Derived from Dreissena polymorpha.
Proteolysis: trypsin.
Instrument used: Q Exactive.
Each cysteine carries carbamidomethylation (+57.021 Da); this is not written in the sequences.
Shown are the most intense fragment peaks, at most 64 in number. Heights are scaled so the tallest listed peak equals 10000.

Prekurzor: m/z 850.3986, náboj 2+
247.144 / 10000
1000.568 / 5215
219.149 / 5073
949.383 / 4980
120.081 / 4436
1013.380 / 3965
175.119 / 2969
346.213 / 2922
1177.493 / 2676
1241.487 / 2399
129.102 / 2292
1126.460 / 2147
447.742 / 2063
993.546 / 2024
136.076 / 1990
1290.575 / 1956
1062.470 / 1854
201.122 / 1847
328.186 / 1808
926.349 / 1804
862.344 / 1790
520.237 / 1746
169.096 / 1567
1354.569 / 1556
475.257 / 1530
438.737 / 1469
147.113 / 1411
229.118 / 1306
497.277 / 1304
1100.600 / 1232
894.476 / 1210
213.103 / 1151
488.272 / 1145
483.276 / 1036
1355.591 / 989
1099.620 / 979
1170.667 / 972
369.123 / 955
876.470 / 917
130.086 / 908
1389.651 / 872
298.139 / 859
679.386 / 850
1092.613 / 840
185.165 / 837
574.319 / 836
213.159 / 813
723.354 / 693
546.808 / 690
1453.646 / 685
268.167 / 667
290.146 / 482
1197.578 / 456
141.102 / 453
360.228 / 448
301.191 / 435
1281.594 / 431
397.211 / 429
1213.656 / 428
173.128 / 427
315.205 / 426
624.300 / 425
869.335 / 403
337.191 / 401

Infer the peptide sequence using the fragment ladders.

The neutral mass of the precursor (m/z 850.3986, 2+) is 1698.783 Da.

Here is the y series, read from the C-terminus and starting from water plus a proton (19.018):
y1 175.119: +156.101 = R
y2 290.146: +115.027 = D
y4 520.237: +230.091 = maybe E + T, or M + V; order not shown
y? 869.335: +349.098 = an unresolved gap
y? 926.349: +57.014 = G
y? 1013.380: +87.031 = S
y? 1126.460: +113.080 = L/I
y? 1241.487: +115.027 = D
y? 1354.569: +113.082 = L/I
y? 1453.646: +99.077 = V
From the last y ion to the whole peptide (MH+): 246.14 = maybe F + V; order not shown

b ladder as read from the N-terminus, with a proton (1.007) as the base:
b2 247.144: +246.137 = maybe F + V; order not shown
b3 346.213: +99.069 = V
b5 574.319: +228.106 = maybe D + L/I, or E + V, or M + P; order not shown
b? 1281.594: +707.275 = an unresolved gap
Subtract the last b ion from the whole peptide (MH+, less water): 400.19 = an unresolved gap

Between the cleavages of b 1281.594 and y 520.237, by the precursor mass: 101.03 = T
Between the cleavages of b 1281.594 and y 290.146, by the precursor mass: 129.06 = E

From these steps alone: (246.137 Da)VLDLSG(349.098 Da)TEDR. Each L may be isoleucine.

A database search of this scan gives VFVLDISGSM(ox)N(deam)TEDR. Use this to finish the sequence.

Gap 246.137 -> VF (246.137)
Gap 349.098 -> SM(ox)N(deam) (349.094)
Its calculated mass is 1698.777 Da, and the precursor gives 1698.783.

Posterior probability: 98%
Peak labels:
* 175.119 = y1
* 290.146 = y2
* 520.237 = y4
* 869.335 = y7
* 926.349 = y8
* 1013.380 = y9
* 1126.460 = y10
* 1241.487 = y11
* 1354.569 = y12
* 1453.646 = y13
* 247.144 = b2
* 346.213 = b3
* 574.319 = b5
* 1281.594 = b12
* 949.383 = y9-64
* 1062.470 = y10-64
* 1177.493 = y11-64
* 1290.575 = y12-64
* 1389.651 = y13-64
* 219.149 = a2
* 173.128 = IS-28 internal
* 185.165 = VL-28 internal
* 201.122 = IS internal
* 213.159 = VL internal
* 229.118 = LD internal
* 328.186 = VLD internal
* 360.228 = FVL internal
* 475.257 = FVLD internal
* 120.081 = imm. F